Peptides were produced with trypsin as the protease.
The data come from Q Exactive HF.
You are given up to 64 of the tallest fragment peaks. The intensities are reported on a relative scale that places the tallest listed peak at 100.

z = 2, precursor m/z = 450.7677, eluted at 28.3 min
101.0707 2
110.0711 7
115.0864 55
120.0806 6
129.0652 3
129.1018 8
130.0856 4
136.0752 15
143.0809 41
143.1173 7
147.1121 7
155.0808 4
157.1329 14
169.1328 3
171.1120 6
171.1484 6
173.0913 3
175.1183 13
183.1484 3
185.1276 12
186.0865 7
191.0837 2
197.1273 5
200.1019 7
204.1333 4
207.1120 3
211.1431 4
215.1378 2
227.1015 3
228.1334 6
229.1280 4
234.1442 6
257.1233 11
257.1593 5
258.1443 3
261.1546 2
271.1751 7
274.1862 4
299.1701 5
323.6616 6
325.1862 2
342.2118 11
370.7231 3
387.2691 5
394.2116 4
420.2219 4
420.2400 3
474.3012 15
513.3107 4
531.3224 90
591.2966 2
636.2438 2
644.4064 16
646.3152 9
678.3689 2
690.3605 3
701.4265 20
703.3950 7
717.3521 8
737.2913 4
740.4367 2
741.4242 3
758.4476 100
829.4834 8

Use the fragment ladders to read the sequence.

The precursor has m/z 450.7677 and charge 2+, which gives a neutral mass of 899.521 Da.

y series, reading in from the C-terminus, initial value water plus a proton (19.018):
y1 175.1183: +156.1005 = R
y2 274.1862: +99.0679 = V
y3 387.2691: +113.0829 = L/I
y4 474.3012: +87.0321 = S
y5 531.3224: +57.0212 = G
y6 644.4064: +113.0840 = L/I
y7 701.4265: +57.0201 = G
y8 758.4476: +57.0211 = G
y9 829.4834: +71.0358 = A
How far from the last y ion to MH+? 71.04 = A

b-ion series, N-terminus onward, starting at 1.007 (a proton):
b2 143.0809: +142.0736 = tentatively A + A
b3 200.1019: +57.0210 = G
b4 257.1233: +57.0214 = G

The match is AAGGLGSIVR (calculated mass 899.519 Da). The masses do not tell L from I, so that choice is not read from the ladders.

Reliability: confident
Ions assigned: 101.07 -> AG-28 internal, 115.09 -> a2, 129.07 -> AG internal, 143.08 -> b2, 143.12 -> GL-28 internal, 171.11 -> GL internal, 175.12 -> y1, 186.09 -> AGG internal, 200.10 -> b3, 228.13 -> GGL internal, 229.13 -> a4, 257.12 -> b4, 257.16 -> y2-17, 258.14 -> LGS internal, 274.19 -> y2, 299.17 -> AGGL internal, 342.21 -> y7-18(2+), 370.72 -> y8-18(2+), 387.27 -> y3, 474.30 -> y4, 513.31 -> y5-18, 531.32 -> y5, 644.41 -> y6, 701.43 -> y7, 740.44 -> y8-18, 741.42 -> y8-17, 758.45 -> y8, 829.48 -> y9